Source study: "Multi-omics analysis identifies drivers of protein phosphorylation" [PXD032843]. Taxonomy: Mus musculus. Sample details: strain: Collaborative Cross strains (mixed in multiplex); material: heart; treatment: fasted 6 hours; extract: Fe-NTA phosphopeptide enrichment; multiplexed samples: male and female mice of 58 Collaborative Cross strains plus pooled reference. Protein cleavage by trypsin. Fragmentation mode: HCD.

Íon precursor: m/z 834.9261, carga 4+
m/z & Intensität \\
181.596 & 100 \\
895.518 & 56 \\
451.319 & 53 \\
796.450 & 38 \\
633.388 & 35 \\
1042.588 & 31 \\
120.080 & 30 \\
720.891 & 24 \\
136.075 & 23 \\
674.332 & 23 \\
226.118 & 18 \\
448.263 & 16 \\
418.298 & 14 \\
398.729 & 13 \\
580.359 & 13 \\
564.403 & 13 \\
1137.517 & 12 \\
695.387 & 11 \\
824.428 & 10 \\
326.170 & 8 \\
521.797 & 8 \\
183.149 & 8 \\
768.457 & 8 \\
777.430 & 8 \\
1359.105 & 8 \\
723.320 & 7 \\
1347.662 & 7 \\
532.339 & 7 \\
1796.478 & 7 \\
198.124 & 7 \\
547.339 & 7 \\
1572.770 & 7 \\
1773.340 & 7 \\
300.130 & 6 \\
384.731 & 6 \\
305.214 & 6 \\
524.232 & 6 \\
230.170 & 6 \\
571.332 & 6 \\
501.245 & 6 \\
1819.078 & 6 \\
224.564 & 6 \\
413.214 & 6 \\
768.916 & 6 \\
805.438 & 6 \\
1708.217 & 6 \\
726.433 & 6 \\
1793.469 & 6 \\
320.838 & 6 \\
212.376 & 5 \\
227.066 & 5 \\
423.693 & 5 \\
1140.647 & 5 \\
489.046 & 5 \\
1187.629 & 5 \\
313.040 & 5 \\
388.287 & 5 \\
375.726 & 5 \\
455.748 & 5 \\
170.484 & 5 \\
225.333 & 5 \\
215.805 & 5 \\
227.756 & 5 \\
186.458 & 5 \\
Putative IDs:
* [+304.2071]-INTYVFVGNQLIPQPLDS[+79.9663]EEDEK[+304.2071], near certain, 99%
Mods: a TMTpro tag on the N-terminus, phosphorylation on S18 and a TMTpro tag on K23 | Mass error: -2.1 ppm | Share of listed intensity explained: 54% | Bond coverage: 11 of 22 | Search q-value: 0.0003 | Protein: Protein-L-isoaspartate O-methyltransferase domain-containing protein 1 (Pcmtd1, P59913) | Protein positions: 285-307 | Protein's organism: Mus musculus | Neutral mass: 3335.675 Da
Assignments: y1 +K[+304.2071] at 451.319 | y2 +E at 580.359 | y3 +D at 695.387 | y4 +E at 824.428 | y9^2+ at 723.320 | b1 +[+304.2071]-I at 418.298 | b2 +N at 532.339 | b3 +T at 633.388 | b4 +Y at 796.450 | b5 +V at 895.518 | b6 +F at 1042.588 | y7-H3PO4 at 1137.517 | y9-H3PO4 at 1347.662 | y9-H3PO4^2+ at 674.332 | y11-H3PO4 at 1572.770 | a4 at 768.457 | internal-PQ-CO at 198.124 | internal-PQ at 226.118 | internal-GNQ at 300.130 | internal-PLD at 326.170 | internal-GNQL at 413.214 | Imm-F at 120.080 | Imm-Y at 136.075 | tag ion at 305.214